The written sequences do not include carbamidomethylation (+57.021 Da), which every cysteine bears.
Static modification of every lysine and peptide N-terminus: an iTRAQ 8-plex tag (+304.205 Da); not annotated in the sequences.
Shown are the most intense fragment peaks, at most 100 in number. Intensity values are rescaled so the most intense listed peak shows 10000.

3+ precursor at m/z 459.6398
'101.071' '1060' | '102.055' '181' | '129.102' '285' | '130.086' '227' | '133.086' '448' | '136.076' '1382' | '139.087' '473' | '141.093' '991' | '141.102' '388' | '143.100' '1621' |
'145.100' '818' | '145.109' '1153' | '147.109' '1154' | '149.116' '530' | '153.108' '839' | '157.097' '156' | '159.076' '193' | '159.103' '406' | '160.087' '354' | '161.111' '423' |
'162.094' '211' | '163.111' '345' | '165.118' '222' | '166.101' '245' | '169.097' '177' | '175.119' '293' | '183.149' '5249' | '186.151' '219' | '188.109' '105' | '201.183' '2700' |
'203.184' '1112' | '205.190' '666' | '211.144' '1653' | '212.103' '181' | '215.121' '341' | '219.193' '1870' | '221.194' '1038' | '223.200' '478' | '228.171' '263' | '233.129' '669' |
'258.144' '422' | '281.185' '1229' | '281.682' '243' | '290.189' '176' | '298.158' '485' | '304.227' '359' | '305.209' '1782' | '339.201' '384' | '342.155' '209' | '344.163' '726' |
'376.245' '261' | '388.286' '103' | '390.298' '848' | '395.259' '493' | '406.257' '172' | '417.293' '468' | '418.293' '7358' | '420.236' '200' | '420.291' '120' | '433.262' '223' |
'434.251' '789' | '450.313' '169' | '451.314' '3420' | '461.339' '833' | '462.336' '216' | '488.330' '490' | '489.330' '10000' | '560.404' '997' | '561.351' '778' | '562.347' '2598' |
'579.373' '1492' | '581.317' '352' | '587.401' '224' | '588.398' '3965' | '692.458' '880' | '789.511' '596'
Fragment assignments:
451.314	y_1 +K
579.373	y_2 +Q
290.189	y_2++
692.458	y_3 +L
789.511	y_4 +P
395.259	y_4++
418.293	b_1 +L
489.330	b_2 +A
588.398	b_3 +V
562.347	y_2-NH3
390.298	a_1
461.339	a_2
560.404	a_3
183.149	internal-PL-CO
211.144	internal-PL
339.201	internal-PLQ
101.071	immonium Q
305.209	whole tag
Candidate: LAVPLQK - 99%
Elemental formula: C50[13C]14H113N15[15N]2O15 | Calculated mass: 1375.9012 Da | Precursor error: -2.7 ppm | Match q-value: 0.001 | Measured neutral mass: 1375.898 Da

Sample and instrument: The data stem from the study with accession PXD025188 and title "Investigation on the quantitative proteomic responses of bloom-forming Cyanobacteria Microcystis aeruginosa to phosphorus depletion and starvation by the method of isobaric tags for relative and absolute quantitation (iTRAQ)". The sample is from Microcystis aeruginosa. The sample: strain: FACHB-905; material: cells; medium: BG-11 with varied phosphorus; time: 7 days; mixed conditions: phosphorus 5.4 mg/L (2 replicates), 0.054 mg/L (3 replicates), 0 mg/L (3 replicates); fraction: SCX fraction 6. Cleavage enzyme: trypsin. Instrument: Q Exactive HF, HCD.